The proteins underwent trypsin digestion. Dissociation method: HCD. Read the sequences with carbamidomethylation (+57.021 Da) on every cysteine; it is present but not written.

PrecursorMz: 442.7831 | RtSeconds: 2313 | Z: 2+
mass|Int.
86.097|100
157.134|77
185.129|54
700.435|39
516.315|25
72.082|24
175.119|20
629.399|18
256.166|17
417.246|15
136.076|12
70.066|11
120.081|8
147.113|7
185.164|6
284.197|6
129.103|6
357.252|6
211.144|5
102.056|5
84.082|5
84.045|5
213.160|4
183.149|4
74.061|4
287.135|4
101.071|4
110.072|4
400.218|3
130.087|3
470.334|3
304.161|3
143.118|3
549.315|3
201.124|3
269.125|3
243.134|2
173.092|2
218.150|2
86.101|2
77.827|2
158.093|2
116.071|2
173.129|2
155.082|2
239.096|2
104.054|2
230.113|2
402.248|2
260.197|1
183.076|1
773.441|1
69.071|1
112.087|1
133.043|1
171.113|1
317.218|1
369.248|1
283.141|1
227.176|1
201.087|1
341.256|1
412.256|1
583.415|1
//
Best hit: ALALVIER
ID confidence: high, 99%
Mods: none | Chemical formula: C40H73N11O11 | Theoretical neutral mass: 883.5491 Da | Cleavages seen: 6 of 7 | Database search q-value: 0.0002 | Neutral mass: 883.552 Da | Residues the ladder does not order: A1-L2
Peak annotations:
| m/z | ion |
|---|---|
| 86.097 | Imm-L/I |
| 157.134 | a2 |
| 185.129 | b2 |
| 700.435 | y6 |
| 516.315 | y4 |
| 72.082 | Imm-V |
| 175.119 | y1 |
| 629.399 | y5 |
| 256.166 | b3 |
| 417.246 | y3 |
| 185.164 | LV-CO internal |
| 284.197 | ALV internal |
| 102.056 | Imm-E |
| 84.045 | Imm-E-H2O |
| 213.160 | LV internal |
| 287.135 | y2-NH3 |
| 400.218 | y3-NH3 |
| 304.161 | y2 |
| 243.134 | IE internal |
| 158.093 | y1-NH3 |
| 112.087 | Imm-R-NH3 |
| 369.248 | b4 |
| 341.256 | a4 |